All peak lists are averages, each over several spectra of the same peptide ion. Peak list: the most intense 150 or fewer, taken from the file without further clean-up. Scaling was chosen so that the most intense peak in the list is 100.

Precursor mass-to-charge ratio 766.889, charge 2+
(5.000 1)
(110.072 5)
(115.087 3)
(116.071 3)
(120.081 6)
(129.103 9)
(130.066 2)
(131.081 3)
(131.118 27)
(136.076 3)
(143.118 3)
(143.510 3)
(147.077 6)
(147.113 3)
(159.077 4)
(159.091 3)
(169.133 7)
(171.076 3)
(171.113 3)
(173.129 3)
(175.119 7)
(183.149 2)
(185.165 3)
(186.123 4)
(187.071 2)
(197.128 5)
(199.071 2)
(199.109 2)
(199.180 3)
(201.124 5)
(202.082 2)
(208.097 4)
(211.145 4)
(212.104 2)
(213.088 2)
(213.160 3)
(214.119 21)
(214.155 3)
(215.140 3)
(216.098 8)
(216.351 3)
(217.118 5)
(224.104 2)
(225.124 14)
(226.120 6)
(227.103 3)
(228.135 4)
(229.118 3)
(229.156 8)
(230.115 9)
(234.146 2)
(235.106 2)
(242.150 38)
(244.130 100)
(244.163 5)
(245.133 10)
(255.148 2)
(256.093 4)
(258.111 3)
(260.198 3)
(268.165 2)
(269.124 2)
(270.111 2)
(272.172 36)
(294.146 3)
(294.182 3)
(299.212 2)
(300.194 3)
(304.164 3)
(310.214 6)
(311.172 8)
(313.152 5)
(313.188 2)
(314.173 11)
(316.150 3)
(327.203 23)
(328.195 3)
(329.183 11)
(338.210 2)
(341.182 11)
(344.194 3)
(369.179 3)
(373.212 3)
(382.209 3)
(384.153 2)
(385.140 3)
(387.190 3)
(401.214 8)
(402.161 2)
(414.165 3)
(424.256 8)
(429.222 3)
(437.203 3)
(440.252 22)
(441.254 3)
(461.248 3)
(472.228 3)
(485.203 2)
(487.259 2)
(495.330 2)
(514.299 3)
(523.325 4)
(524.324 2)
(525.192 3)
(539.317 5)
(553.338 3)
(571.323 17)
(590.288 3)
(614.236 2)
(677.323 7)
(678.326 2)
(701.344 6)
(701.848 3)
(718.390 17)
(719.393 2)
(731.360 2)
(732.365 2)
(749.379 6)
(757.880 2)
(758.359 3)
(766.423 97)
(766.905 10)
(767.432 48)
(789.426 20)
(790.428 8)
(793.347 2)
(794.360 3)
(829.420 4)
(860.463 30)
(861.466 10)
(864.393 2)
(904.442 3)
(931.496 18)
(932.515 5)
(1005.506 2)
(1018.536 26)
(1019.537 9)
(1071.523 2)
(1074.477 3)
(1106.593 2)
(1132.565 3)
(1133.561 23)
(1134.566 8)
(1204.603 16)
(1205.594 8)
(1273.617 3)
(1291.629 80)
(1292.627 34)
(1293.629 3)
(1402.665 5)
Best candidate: IQSADSAAAFGIEPR, probability 99%
Molecular formula: C66H105N19O23
Theoretical neutral mass: 1531.7631 Da
Matched intensity: 45%
Bond coverage: 13 of 14
Protein's organism: Escherichia coli
Order not shown by the fragments: I1-Q2
Fragment matches: 120.081 = imm F, 131.081 = int. SA-CO, 143.118 = int. GI-CO, 159.077 = int. SA, 171.113 = int. GI, 175.119 = y1, 187.071 = int. AD, 199.109 = int. EP-CO, 212.104 = int. SAA-H2O, 214.119 = int. AAA, 214.155 = a2, 216.098 = int. QS, 225.124 = b2-NH3, 227.103 = int. EP, 230.115 = int. SAA, 242.150 = b2, 255.148 = y2-NH3, 272.172 = y2, 311.172 = b3-H2O, 329.183 = b3, 382.209 = b4-H2O, 401.214 = y3, 402.161 = int. QSAD, 514.299 = y4, 571.323 = y5, 718.390 = y6, 719.393 = y6 13C, 757.880 = precursor-H2O++, 789.426 = y7, 790.428 = y7 13C, 860.463 = y8, 861.466 = y8 13C, 931.496 = y9, 932.515 = y9 13C, 1018.536 = y10, 1019.537 = y10 13C, 1132.565 = b12, 1133.561 = y11, 1134.566 = y11 13C, 1204.603 = y12, 1205.594 = y12 13C, 1273.617 = y13-H2O, 1291.629 = y13, 1292.627 = y13 13C, 1293.629 = y13 13C2, 1402.665 = y14-NH3

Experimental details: The sample material stems from Escherichia coli. Frag. method: HCD.